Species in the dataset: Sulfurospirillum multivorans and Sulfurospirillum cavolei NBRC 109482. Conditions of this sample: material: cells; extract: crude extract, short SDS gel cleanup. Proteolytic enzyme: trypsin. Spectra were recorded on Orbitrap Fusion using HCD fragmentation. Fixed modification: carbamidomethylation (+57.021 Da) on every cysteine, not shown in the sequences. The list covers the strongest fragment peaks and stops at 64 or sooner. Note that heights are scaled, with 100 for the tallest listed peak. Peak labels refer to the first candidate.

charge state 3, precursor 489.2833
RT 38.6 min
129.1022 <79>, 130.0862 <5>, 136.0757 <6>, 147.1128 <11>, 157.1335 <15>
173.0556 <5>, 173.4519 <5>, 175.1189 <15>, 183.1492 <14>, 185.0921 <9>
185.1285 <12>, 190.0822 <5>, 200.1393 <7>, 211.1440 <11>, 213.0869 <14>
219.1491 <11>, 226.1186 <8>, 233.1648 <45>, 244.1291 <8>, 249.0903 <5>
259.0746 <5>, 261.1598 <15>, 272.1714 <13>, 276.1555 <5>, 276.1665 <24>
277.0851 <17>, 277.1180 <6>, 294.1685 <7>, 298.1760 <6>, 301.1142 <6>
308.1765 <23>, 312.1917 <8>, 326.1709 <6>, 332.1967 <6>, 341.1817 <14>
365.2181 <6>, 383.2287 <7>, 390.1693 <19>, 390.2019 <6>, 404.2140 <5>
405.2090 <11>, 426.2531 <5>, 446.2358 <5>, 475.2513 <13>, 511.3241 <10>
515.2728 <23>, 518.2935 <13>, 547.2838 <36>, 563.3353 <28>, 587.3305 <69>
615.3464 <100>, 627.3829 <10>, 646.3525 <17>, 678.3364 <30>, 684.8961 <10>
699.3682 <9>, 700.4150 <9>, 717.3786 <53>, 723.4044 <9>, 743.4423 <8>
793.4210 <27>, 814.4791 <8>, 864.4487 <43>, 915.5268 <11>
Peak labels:
175.1189  y1 +R
276.1665  y2 +T
405.2090  y3 +E
518.2935  y4 +I
615.3464  y5 +P
308.1765  y5 2+
743.4423  y6 +K
814.4791  y7 +A
915.5268  y8 +T
563.3353  y10 2+ +PL
627.3829  y11 2+ +K
684.8961  y12 2+ +D
213.0869  b2 +PD
341.1817  b3 +K
723.4044  b7
426.2531  b8 2+ +K
587.3305  b11-NH3 2+
185.0921  a2
312.1917  int. PLT
383.2287  int. PLTA
511.3241  int. PLTAK
Shortlist:
#1 PDKPLTAKPIETR 0.99
Mods: none
Formula: C65H112N18O20
Calculated mass: 1464.8300 Da
Error: -1.3 ppm
Bond coverage: 11 of 12
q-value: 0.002
Observed mass: 1464.828 Da
Order taken from the database: P4-L5